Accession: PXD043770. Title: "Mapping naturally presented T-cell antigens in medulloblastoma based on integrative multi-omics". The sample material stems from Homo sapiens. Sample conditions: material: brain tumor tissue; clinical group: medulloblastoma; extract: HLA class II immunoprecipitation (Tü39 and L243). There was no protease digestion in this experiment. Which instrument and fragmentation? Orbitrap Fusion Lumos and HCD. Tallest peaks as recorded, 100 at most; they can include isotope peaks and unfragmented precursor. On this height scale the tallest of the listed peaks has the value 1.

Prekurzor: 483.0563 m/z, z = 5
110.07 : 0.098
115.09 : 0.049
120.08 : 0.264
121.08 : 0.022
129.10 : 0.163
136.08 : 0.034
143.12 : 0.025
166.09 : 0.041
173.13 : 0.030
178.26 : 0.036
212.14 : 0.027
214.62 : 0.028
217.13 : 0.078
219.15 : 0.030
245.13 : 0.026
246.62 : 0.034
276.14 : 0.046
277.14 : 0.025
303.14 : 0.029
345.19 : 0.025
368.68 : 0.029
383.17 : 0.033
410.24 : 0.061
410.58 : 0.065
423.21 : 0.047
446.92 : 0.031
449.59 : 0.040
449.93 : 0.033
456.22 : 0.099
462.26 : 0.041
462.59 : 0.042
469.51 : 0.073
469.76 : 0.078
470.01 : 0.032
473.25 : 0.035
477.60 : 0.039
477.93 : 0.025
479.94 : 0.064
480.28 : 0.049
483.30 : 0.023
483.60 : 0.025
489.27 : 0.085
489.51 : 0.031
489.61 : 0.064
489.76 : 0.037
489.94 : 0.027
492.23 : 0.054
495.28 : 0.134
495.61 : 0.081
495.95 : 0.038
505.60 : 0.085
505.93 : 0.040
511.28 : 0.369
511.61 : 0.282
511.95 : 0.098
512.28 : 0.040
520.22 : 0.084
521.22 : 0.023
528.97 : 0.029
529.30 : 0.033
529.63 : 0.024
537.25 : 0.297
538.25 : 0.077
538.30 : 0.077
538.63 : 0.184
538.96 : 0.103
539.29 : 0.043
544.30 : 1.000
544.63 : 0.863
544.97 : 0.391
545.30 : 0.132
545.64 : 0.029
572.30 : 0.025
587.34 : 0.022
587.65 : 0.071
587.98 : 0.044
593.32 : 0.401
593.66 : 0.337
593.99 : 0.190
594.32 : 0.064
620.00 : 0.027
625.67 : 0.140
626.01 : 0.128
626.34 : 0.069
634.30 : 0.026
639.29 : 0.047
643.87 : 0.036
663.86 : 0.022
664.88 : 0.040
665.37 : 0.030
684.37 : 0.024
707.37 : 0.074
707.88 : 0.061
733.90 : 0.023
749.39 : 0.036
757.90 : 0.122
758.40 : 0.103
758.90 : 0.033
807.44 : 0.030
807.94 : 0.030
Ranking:
#1 M(ox)KFNPFVTSDRSKNRKRHF 0.99
Modified residues: oxidation on M1 | Monoisotopic mass: 2410.2441 Da | Error: +0.4 ppm | Cleavages seen: 11 of 18 | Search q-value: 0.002 | Order not fixed by the main ion series: M1-K2, S9-D10, R11-R15, K16-R17
Fragment assignments:
544.30	y13+++
544.63	y13+++ 13C
593.32	y14+++
544.97	y13+++ 13C2
511.28	y12+++
593.66	y14+++ 13C
537.25	b4+
511.61	y12+++ 13C
120.08	immonium F
593.99	y14+++ 13C2
625.67	y15+++
545.30	y13+++ 13C3
626.01	y15+++ 13C
757.90	y12-NH3++
758.40	y12-NH3++ 13C
110.07	immonium H
511.95	y12+++ 13C2
520.22	b4-NH3+
217.13	PF-CO internal
538.25	b4+ 13C
707.37	y11-NH3++
626.34	y15+++ 13C2
410.58	y9+++ 13C
594.32	y14+++ 13C3
410.24	y9+++
707.88	y11-NH3++ 13C
423.21	b3+
276.14	b2+
166.09	y1+
512.28	y12+++ 13C3
477.60	y11+++
749.39	b18+++
473.25	b4-CH4SO+
758.90	y12-NH3++ 13C2
303.14	y2+
212.14	b2-CH4SO+
634.30	b5+
245.13	PF internal
477.93	y11+++ 13C
521.22	b4-NH3+ 13C
587.34	y4+
663.86	y10-NH3++
121.08	immonium F 13C